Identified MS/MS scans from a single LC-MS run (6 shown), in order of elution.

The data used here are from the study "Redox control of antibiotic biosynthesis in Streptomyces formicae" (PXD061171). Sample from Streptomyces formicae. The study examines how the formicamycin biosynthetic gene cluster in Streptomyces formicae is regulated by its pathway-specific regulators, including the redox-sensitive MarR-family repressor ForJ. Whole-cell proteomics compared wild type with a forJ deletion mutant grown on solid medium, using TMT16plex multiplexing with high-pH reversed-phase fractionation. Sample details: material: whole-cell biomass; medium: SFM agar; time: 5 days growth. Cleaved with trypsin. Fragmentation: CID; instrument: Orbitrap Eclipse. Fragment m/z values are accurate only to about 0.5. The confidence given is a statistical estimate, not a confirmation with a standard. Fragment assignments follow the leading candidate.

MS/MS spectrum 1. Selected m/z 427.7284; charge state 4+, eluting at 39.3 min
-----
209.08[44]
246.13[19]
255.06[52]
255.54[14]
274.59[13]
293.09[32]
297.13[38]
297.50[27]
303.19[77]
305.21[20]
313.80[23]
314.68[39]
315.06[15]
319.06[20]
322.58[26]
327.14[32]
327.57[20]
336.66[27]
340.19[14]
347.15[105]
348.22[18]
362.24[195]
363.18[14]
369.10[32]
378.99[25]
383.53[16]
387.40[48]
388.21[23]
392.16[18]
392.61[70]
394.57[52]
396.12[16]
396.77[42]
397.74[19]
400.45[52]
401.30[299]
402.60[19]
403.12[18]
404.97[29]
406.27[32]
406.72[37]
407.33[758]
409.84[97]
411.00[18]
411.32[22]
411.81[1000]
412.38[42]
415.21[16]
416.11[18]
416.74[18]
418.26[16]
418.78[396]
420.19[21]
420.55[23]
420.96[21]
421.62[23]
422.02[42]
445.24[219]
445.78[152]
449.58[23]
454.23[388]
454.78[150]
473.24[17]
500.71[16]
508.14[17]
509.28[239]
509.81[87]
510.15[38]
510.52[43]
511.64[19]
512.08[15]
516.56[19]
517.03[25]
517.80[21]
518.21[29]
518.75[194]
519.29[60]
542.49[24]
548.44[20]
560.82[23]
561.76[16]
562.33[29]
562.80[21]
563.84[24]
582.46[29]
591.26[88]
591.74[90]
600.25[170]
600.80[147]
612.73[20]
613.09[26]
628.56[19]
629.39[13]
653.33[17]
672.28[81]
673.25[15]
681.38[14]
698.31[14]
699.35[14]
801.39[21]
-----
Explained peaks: y3 +TAR = 347.15; y8²⁺ = 454.23; y9²⁺ +E = 518.75; y10²⁺ +Y = 600.25; b1 +[+304.2071]-G = 362.24; b2 +M[+15.9949] = 509.28; b3 +Y = 672.28; b4 +E = 801.39; y8-H2O²⁺ = 445.24; y9-H2O²⁺ = 509.81; y10-H2O²⁺ = 591.26; b1 M+1 = 363.18; b3 M+1 = 673.25
Best hit: [+304.2071]-GM[+15.9949]YELRPGHTAR
Estimated probability: 0.98
Other possibilities: none found
Modified residues: a TMTpro tag on the N-terminus and oxidation on M2 | Calculated monoisotopic mass: 1706.8847 Da | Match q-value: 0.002 | Order not fixed by the main ion series: L5-H9, T10-R12

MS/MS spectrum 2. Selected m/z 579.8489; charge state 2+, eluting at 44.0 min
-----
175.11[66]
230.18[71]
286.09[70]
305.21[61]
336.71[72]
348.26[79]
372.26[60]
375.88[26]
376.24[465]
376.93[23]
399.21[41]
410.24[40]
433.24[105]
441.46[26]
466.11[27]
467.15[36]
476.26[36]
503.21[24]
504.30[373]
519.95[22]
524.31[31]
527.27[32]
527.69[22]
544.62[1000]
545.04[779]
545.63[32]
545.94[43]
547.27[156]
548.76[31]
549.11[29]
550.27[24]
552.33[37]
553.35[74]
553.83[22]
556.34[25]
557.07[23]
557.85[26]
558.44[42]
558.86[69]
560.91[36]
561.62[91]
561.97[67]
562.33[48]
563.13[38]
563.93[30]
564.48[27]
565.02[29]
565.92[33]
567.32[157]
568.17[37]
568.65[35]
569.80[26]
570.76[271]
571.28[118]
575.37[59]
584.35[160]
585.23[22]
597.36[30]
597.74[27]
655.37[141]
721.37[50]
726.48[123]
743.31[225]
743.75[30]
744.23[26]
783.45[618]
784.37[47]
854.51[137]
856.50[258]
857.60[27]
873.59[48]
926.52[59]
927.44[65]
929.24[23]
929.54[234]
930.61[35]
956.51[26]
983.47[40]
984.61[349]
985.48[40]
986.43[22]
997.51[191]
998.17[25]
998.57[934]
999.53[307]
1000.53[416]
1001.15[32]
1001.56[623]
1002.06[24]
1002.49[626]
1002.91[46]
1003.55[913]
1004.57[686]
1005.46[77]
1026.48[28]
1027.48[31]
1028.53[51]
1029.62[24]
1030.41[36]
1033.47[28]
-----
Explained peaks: y1 +R = 175.11; y5 = 584.35; y6 +A = 655.37; y7 +A = 726.48; y8 +G = 783.45; b1 +[+304.2071]-A = 376.24; b2 +G = 433.24; b3 +A = 504.30; b4 +A = 575.37; b6 +PA = 743.31; b7 +L = 856.50; b8 +Q = 984.61; y3-NH3 = 399.21; y5-NH3 = 567.32; a1 = 348.26; a3 = 476.26; a4 = 547.27; p-H2O²⁺ = 570.76; y5-NH3 M+1 = 568.17; y5 M+1 = 585.23; y8 M+1 = 784.37; b7 M+1 = 857.60; b8 M+1 = 985.48
Best hit: [+304.2071]-AGAAPALQR
Estimated probability: 0.99
Other possibilities: none found
Modified residues: a TMTpro tag on the N-terminus | Calculated monoisotopic mass: 1157.6841 Da | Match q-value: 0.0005 | Order not fixed by the main ion series: P5-A6

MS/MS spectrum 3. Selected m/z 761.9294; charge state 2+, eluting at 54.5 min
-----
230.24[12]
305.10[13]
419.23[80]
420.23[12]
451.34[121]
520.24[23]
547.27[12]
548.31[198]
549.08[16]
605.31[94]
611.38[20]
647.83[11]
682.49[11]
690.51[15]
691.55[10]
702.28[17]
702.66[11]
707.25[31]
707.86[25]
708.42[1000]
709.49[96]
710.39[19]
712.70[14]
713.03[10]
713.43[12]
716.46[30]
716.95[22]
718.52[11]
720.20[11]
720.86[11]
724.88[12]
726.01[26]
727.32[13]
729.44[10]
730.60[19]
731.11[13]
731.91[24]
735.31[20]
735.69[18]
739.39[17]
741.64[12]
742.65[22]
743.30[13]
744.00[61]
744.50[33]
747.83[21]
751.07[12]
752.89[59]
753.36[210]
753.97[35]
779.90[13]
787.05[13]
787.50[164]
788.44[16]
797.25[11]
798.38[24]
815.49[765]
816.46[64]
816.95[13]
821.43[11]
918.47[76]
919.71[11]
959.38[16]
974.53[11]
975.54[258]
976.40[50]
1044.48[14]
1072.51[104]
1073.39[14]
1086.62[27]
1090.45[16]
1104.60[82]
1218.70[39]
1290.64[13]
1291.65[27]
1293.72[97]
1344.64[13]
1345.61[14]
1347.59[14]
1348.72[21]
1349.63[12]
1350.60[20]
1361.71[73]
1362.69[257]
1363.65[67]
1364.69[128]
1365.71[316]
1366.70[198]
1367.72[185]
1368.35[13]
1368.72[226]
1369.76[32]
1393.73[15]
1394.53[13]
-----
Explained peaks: y1 +K[+304.2071] = 451.34; y3 +PC[+57.0215] = 708.42; y5 +PI = 918.47; y6 +G = 975.54; y7 +E = 1104.60; b1 +[+304.2071]-N = 419.23; b2 +E = 548.31; b3 +G = 605.31; b5 +PI = 815.49; b7 +PC[+57.0215] = 1072.51; y7-H2O = 1086.62; b5-NH3 = 798.38; a2 = 520.24; a5 = 787.50; p-H2O²⁺ = 752.89; b1 M+1 = 420.23; y3 M+1 = 709.49; b5 M+1 = 816.46; y6 M+1 = 976.40; b7 M+1 = 1073.39
Best hit: [+304.2071]-NEGPIPC[+57.0215]K[+304.2071]
Estimated probability: 0.99
Other possibilities: none found
Modified residues: a TMTpro tag on the N-terminus, carbamidomethylation on C7 and a TMTpro tag on K8 | Calculated monoisotopic mass: 1521.8470 Da | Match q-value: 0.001 | Order not fixed by the main ion series: P4-I5, P6-C7

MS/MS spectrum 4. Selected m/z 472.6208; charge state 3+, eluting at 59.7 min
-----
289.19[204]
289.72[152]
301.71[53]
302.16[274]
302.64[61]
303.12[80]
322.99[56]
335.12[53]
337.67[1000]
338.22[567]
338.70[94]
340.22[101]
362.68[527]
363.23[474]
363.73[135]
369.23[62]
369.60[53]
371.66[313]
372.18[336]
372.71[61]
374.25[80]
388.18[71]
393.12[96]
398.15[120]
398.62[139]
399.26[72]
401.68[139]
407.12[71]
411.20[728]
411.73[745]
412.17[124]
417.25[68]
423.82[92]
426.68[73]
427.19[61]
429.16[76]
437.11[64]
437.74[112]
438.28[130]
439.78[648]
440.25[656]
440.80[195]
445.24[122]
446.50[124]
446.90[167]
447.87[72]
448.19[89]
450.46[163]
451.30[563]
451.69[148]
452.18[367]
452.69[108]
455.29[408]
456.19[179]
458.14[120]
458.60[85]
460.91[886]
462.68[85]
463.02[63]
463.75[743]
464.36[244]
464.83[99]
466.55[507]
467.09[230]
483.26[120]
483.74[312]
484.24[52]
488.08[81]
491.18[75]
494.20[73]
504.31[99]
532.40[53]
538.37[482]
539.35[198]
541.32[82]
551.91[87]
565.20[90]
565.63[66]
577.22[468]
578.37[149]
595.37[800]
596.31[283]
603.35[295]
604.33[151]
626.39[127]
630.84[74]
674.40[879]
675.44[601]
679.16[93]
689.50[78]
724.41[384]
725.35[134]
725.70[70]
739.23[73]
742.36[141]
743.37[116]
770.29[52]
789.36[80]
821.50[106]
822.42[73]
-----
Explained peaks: y1 +K[+304.2071] = 451.30; y2 +S = 538.37; y3 +G = 595.37; y4 +F = 742.36; y4²⁺ = 372.18; b2 +[+304.2071]-AQ = 504.31; b3 +V = 603.35; b4 +A = 674.40; b4²⁺ = 337.67; b5 +F = 821.50; b5²⁺ = 411.73; b6²⁺ +G = 440.25; b7²⁺ +S = 483.74; y2 M+1 = 539.35; y3 M+1 = 596.31; b3 M+1 = 604.33
Best hit: [+304.2071]-AQVAFGSK[+304.2071]
Estimated probability: 0.99
Other possibilities: none found
Modified residues: a TMTpro tag on the N-terminus and a TMTpro tag on K8 | Calculated monoisotopic mass: 1414.8429 Da | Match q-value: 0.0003 | Order not fixed by the main ion series: A1-Q2

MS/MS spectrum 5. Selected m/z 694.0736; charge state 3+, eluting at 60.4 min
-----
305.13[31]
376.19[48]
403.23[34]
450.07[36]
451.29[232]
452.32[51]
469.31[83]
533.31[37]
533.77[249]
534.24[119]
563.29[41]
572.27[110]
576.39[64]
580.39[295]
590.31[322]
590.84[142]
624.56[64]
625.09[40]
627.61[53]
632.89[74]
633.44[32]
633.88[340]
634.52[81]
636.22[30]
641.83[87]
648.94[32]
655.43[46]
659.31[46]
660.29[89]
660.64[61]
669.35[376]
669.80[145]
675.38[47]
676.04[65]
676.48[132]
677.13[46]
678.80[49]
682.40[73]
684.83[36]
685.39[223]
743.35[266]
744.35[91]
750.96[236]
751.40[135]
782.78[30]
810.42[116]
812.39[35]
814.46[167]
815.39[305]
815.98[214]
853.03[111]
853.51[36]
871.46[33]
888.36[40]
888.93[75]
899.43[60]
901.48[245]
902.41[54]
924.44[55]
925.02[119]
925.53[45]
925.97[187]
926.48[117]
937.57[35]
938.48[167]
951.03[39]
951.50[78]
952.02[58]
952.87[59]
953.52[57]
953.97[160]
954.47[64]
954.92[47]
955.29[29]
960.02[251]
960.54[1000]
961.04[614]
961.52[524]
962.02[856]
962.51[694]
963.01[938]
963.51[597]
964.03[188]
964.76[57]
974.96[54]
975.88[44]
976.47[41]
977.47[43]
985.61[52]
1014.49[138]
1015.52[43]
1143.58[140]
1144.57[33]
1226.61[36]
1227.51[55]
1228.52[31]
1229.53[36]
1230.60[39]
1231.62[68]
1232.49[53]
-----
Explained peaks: y1 +K[+304.2071] = 451.29; y2 +E = 580.39; y3 +Y = 743.35; y4 +A = 814.46; y5 +S = 901.48; y6 +L = 1014.49; y7 +E = 1143.58; y7²⁺ = 572.27; y9²⁺ +K[+304.2071]E = 853.03; b1 +[+304.2071]-A = 376.19; b3 +K[+304.2071]E = 937.57; b3²⁺ = 469.31; b4²⁺ +E = 533.77; b5²⁺ +L = 590.31; b6²⁺ +S = 633.88; b7²⁺ +A = 669.35; b8²⁺ +Y = 750.96; b9²⁺ +E = 815.39; y1 M+1 = 452.32; y3 M+1 = 744.35; y5 M+1 = 902.41; y6 M+1 = 1015.52; y7 M+1 = 1144.57
Best hit: [+304.2071]-AK[+304.2071]EELSAYEK[+304.2071]
Estimated probability: 0.99
Other possibilities: none found
Modified residues: a TMTpro tag on the N-terminus, a TMTpro tag on K2 and a TMTpro tag on K10 | Calculated monoisotopic mass: 2079.2034 Da | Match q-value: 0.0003 | Order not fixed by the main ion series: K2-E3

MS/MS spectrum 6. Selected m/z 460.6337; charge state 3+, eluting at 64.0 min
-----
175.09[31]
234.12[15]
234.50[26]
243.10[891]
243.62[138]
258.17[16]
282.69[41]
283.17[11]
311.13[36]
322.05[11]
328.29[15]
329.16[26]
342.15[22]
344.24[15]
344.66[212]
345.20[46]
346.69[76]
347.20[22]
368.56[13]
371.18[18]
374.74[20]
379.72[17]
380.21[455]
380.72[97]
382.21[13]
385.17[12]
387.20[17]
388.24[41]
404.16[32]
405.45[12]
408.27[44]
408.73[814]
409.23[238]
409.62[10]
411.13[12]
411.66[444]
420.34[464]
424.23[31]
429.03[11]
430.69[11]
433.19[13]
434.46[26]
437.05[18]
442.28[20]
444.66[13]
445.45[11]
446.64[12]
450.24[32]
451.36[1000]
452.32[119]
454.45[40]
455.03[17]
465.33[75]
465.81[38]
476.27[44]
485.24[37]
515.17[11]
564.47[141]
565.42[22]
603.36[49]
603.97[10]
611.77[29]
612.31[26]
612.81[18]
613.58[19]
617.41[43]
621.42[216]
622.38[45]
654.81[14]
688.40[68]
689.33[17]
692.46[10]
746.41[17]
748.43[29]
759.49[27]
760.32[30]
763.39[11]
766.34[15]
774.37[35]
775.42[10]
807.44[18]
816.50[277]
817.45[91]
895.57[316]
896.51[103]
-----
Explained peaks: y1 +K[+304.2071] = 451.36; y2 +I = 564.47; y2²⁺ = 282.69; y3 +G = 621.42; y4²⁺ +A = 346.69; b4 = 617.41; b5 +A = 688.40; b5²⁺ = 344.66; b6 +A = 759.49; b6²⁺ = 380.21; b7 +G = 816.50; b7²⁺ = 408.73; b8²⁺ +I = 465.33; a3 = 476.27; y1 M+1 = 452.32; y2 M+1 = 565.42; y3 M+1 = 622.38; b5 M+1 = 689.33; b7 M+1 = 817.45
Best hit: [+304.2071]-AAGIAAGIK[+304.2071]
Estimated probability: 0.99
Other possibilities: none found
Modified residues: a TMTpro tag on the N-terminus and a TMTpro tag on K9 | Calculated monoisotopic mass: 1378.8793 Da | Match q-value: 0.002 | Order not fixed by the main ion series: A1-I4